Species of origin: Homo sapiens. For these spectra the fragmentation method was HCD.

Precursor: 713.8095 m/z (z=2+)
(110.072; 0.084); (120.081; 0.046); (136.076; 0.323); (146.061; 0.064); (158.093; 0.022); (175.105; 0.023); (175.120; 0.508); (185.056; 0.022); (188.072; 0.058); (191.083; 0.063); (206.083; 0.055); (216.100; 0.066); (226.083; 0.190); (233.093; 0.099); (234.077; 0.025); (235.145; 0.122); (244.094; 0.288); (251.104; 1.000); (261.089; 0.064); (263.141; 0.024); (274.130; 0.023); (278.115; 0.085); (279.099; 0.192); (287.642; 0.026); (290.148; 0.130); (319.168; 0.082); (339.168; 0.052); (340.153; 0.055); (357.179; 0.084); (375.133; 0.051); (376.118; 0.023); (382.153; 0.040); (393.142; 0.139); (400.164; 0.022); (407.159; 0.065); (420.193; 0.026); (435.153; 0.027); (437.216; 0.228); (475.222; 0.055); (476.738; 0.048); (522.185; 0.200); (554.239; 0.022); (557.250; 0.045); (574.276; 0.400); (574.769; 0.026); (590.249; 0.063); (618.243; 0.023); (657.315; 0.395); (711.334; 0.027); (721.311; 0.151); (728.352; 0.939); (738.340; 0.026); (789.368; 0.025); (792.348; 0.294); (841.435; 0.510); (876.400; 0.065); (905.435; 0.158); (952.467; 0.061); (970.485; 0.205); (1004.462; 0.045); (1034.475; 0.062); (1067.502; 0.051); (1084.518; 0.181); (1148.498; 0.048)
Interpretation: DYNELAM(ox)HFDR
Probability correct: 99%
Elemental formula: C61H87N17O21S | Error: +4.3 ppm | Matched intensity: 84% | Cleavages seen: 9 of 10 | From protein: TBC1 domain family member 25 (TBC1D25, Q3MII6) | Neutral mass: 1425.604 Da | Order not fixed by the main ion series: D1-Y2
Interpreted peaks:
(110.072; 0.084) (imm(H)); (120.081; 0.046) (imm(F)); (136.076; 0.323) (imm(Y)); (146.061; 0.064) (?); (158.093; 0.022) (y1-NH3); (175.105; 0.023) (?); (175.120; 0.508) (y1); (185.056; 0.022) (?); (188.072; 0.058) (?); (191.083; 0.063) (?); (206.083; 0.055) (?); (216.100; 0.066) (internal NE-CO); (226.083; 0.190) (internal NE-H2O); (233.093; 0.099) (?); (234.077; 0.025) (?); (235.145; 0.122) (?); (244.094; 0.288) (internal NE); (251.104; 1.000) (a2); (261.089; 0.064) (b2-H2O); (263.141; 0.024) (?); (274.130; 0.023) (?); (278.115; 0.085) (internal YN); (279.099; 0.192) (b2); (287.642; 0.026) (?); (290.148; 0.130) (y2); (319.168; 0.082) (?); (339.168; 0.052) (internal NEL-H2O); (340.153; 0.055) (?); (357.179; 0.084) (internal NEL); (375.133; 0.051) (b3-H2O); (376.118; 0.023) (b3-NH3); (382.153; 0.040) (?); (393.142; 0.139) (b3); (400.164; 0.022) (internal HFD); (407.159; 0.065) (internal YNE); (420.193; 0.026) (y3-NH3); (435.153; 0.027) (?); (437.216; 0.228) (y3); (475.222; 0.055) (?); (476.738; 0.048) (?); (522.185; 0.200) (b4); (554.239; 0.022) (?); (557.250; 0.045) (y4-NH3); (574.276; 0.400) (y4); (574.769; 0.026) (y9 2+); (590.249; 0.063) (?); (618.243; 0.023) (b5-NH3); (657.315; 0.395) (y5-CH4SO); (711.334; 0.027) (?); (721.311; 0.151) (y5); (728.352; 0.939) (y6-CH4SO); (738.340; 0.026) (?); (789.368; 0.025) (?); (792.348; 0.294) (y6); (841.435; 0.510) (y7-CH4SO); (876.400; 0.065) (?); (905.435; 0.158) (y7); (952.467; 0.061) (?); (970.485; 0.205) (y8-CH4SO); (1004.462; 0.045) (?); (1034.475; 0.062) (y8); (1067.502; 0.051) (?); (1084.518; 0.181) (y9-CH4SO); (1148.498; 0.048) (?)